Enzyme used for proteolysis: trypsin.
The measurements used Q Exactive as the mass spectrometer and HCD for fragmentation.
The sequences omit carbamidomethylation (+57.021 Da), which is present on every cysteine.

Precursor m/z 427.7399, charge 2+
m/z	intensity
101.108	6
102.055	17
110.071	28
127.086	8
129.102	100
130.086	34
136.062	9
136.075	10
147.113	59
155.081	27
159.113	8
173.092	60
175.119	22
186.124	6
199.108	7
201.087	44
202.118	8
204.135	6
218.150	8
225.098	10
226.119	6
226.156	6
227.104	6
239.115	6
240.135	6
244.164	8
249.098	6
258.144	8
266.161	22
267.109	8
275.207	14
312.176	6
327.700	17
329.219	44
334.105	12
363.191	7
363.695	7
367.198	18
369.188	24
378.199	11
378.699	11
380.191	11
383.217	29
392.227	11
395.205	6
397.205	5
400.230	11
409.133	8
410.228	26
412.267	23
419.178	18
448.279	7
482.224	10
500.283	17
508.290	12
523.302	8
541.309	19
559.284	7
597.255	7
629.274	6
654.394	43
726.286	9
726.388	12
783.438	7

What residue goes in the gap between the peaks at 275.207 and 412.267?
Here the gap is 137.060, a match for histidine (H) with its residue mass of 137.059.

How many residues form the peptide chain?
Number of residues: 7.

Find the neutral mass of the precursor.
The calculation (m/z − 1.00728) × 2 returns 853.465 Da.

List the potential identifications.
#1 AEIEHKK (99%)

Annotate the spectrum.
y1-H2O (129.102), a2 (173.092), y1 (147.113), b2 (201.087), y5 (654.394), y1-NH3 (130.086), y6-H2O^2 (383.217), Imm-H (110.071), y3 (412.267), y4 (541.309), y5^2 (327.700), Imm-E (102.055), y2 (275.207), int. IEHK (508.290), int. IEH (380.191), y4-H2O (523.302), y6 (783.438), int. EHK (395.205), Imm-K (101.108)

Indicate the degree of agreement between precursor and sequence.
Using the theoretical m/z of 427.7402, one obtains an error of -0.6 ppm.